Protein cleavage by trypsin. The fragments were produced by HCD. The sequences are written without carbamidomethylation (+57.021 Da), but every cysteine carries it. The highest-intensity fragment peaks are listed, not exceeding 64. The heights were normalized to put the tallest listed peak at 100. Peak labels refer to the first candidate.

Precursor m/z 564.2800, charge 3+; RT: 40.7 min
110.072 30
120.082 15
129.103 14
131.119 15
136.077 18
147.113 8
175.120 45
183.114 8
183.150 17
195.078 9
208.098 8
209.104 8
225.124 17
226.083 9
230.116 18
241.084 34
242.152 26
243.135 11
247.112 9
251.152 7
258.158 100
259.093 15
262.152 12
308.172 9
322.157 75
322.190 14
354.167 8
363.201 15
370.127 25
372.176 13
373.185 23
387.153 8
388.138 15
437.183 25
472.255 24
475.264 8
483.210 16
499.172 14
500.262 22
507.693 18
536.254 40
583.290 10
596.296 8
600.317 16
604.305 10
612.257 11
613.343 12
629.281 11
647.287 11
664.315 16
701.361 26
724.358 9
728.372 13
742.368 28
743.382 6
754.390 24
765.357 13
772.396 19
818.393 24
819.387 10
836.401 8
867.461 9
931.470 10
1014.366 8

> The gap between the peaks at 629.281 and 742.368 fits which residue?
The residue mass of leucine or isoleucine (L/I) is 113.084, which matches the gap of 113.087.

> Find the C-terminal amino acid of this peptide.
R, arginine.

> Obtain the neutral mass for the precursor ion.
By the relation M = (m/z − 1.00728) × 3, M is 1689.818 Da.

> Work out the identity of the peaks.
175.120 y1 +R
322.157 y2 +M[+15.9949]
437.183 y3 +D
536.254 y4 +V
664.315 y5 +Q
765.357 y6 +T
836.401 y7 +A
242.152 b2 +LQ
629.281 b5 +EEE
742.368 b6 +L
258.158 y2-CH4SO
373.185 y3-CH4SO
472.255 y4-CH4SO
600.317 y5-CH4SO
647.287 y5-NH3
701.361 y6-CH4SO
772.396 y7-CH4SO
818.393 y7-H2O
931.470 y8-H2O
225.124 b2-NH3
354.167 b3-NH3
483.210 b4-NH3
612.257 b5-NH3
724.358 b6-H2O
370.127 int EEE-H2O
372.176 int EEL
387.153 int QEE
388.138 int EEE

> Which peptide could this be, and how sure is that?
LQEEELLATQVDM[+15.9949]R, probability 0.90

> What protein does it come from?
Coiled-coil domain-containing protein 50 (CCDC50, Q8IVM0), residues 182 to 195.

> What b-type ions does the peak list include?
b2, b5 and b6.